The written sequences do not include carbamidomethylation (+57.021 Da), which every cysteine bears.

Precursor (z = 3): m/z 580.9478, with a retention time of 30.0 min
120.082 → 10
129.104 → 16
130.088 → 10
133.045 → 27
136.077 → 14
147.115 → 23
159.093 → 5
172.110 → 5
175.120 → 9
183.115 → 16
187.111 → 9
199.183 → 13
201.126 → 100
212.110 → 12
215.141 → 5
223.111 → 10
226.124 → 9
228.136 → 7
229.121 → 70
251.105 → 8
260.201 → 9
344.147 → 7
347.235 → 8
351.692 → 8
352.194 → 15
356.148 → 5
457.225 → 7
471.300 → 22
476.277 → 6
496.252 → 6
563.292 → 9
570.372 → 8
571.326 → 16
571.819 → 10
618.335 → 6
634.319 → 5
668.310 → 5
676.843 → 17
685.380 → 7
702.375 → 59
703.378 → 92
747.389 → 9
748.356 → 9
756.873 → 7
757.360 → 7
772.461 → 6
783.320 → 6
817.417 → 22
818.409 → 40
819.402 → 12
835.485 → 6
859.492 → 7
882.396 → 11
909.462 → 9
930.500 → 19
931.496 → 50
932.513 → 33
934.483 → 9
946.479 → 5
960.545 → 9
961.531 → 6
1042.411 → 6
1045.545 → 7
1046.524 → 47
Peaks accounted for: 147.115: y1+ +K, 260.201: y2+ +I, 471.300: y4+ +PN, 570.372: y5+ +V, 676.843: y12++, 229.121: b2+ +DI, 129.104: y1-H2O+, 130.088: y1-NH3+, 457.225: y8-NH3++, 748.356: y13-NH3++, 201.126: a2+, 133.045: imm C(cam)
Leading candidate: DICPSTHNMDVPNIK
Match probability: 99%
Elemental formula: C72H117N21O25S2 | Mass error: +14.0 ppm | Matched intensity: 30% | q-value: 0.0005 | Measured neutral mass: 1739.822 Da

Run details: This sample is of Homo sapiens origin. The sample: strain: HK-2; material: cells. Digestion enzyme: trypsin. Acquisition details: instrument Q Exactive, fragmentation HCD.